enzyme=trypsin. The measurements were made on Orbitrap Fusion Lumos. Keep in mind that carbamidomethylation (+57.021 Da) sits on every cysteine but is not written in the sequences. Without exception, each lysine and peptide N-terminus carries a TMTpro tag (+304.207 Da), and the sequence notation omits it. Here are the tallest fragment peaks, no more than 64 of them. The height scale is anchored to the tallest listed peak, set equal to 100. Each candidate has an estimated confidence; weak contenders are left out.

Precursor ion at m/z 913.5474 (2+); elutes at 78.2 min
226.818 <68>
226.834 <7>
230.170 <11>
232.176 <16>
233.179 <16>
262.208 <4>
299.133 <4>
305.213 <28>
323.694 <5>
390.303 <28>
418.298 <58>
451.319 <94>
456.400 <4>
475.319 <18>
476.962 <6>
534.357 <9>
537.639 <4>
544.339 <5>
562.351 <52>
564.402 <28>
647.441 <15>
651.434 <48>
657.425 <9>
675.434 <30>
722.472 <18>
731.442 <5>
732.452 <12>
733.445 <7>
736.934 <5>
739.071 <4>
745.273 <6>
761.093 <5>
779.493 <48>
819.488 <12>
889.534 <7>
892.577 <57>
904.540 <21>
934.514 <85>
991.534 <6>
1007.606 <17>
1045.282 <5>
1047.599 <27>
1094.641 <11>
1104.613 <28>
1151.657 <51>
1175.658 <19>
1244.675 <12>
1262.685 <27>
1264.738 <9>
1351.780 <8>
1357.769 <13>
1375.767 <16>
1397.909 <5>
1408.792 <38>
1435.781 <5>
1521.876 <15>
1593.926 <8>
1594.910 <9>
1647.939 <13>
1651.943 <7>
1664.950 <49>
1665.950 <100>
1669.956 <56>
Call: LGSIGSDLGASIK
Chance of being right: 99%
Error: -0.2 ppm | Explained intensity: 67% | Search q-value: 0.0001
Labelled peaks: y1 (451.319), b7 (934.514), b1 (418.298), y6 (892.577), b3 (562.351), y9 (1151.657), y5 (779.493), y3 (651.434), y12 (1408.792), b4 (675.434), a1 (390.303), intact tag (305.213), b9 (1104.613), y2 (564.402), b8 (1047.599), b11 (1262.685), p-18^2 (904.540), b10 (1175.658), y4 (722.472), b2 (475.319), y7 (1007.606), b12 (1375.767), a4 (647.441), b12-18 (1357.769), b5 (732.452), b6 (819.488), b11-18 (1244.675), y8 (1094.641), a3 (534.357), y10 (1264.738), b4-18 (657.425), y11 (1351.780), b3-18 (544.339)